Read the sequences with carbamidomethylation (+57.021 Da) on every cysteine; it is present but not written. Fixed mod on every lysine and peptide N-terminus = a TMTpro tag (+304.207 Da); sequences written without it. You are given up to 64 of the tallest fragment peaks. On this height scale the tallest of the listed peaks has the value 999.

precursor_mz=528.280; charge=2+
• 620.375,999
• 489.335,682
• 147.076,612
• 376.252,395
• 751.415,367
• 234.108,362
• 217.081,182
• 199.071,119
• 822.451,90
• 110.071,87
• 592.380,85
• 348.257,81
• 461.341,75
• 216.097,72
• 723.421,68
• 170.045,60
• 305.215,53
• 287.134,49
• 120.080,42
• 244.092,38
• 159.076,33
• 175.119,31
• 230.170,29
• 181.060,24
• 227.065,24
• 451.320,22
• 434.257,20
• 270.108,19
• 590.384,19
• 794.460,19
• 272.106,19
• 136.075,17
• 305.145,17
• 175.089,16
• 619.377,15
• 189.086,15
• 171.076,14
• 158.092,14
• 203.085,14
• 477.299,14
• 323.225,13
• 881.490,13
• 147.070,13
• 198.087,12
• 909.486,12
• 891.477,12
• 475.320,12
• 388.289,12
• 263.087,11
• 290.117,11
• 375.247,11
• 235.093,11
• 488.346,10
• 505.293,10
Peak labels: 147.08: y1+ +Q, 234.11: y2+ +S, 305.15: y3+ +A, 376.25: b1+ +A, 489.34: b2+ +I, 620.38: b3+ +M, 751.42: b4+ +M, 822.45: b5+ +A, 909.49: b6+ +S, 216.10: y2-H2O+, 217.08: y2-NH3+, 287.13: y3-H2O+, 891.48: b6-H2O+, 348.26: a1+, 461.34: a2+, 592.38: a3+, 723.42: a4+, 794.46: a5+, 881.49: a6+, 159.08: int. AS, 175.09: int. MA-CO, 203.09: int. MA, 235.09: int. MM-CO, 263.09: int. MM, 272.11: int. MAS-H2O, 290.12: int. MAS, 305.22: whole tag
ID: AIMMASQ (confident, 98%)
Monoisotopic mass: 1054.5476 Da | Organism: Homo sapiens | Neutral mass: 1054.545 Da | Specificity: one end was not made by the enzyme | Order taken from the database: none

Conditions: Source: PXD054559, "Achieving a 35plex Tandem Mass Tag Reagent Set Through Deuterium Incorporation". This one is from Homo sapiens. Conditions of this sample: material: cells. Proteolysis was carried out with trypsin. Fragmentation technique: HCD.